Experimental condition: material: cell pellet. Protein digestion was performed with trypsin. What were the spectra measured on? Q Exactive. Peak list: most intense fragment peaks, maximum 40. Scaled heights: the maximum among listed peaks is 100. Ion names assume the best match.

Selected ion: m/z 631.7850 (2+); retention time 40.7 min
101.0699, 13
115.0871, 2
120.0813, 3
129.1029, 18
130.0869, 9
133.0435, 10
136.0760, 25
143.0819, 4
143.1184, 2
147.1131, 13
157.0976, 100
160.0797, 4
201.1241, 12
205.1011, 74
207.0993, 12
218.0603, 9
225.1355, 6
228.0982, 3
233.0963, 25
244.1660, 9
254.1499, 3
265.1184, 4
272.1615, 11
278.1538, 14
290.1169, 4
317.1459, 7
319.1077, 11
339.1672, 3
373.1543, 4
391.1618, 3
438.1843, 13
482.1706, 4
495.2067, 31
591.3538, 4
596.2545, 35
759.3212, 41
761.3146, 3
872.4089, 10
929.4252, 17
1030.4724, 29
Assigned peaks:
147.1131 → y1
278.1538 → y2
438.1843 → y3
495.2067 → y4
596.2545 → y5
759.3212 → y6
872.4089 → y7
929.4252 → y8
1030.4724 → y9
233.0963 → b2
391.1618 → b4
129.1029 → y1-H2O
130.0869 → y1-NH3
290.1169 → y5-NH3(2+)
373.1543 → b4-H2O
205.1011 → a2
218.0603 → int GC[+57.0215]
254.1499 → int TGL-H2O
265.1184 → int YT
272.1615 → int TGL
319.1077 → int TGC[+57.0215]
482.1706 → int YTGC[+57.0215]
133.0435 → Imm-C(cam)
136.0760 → Imm-Y
Peptide: TMTGLYTGC[+57.0215]MK [99%]
Modifications: carbamidomethylation on C9
Calculated monoisotopic mass: 1261.5505 Da
Precursor mass error: +3.9 ppm
Intensity explained: 69%
Bond coverage: 9 of 10
Neutral mass: 1261.555 Da
Residues whose order the peaks leave open: T1-M2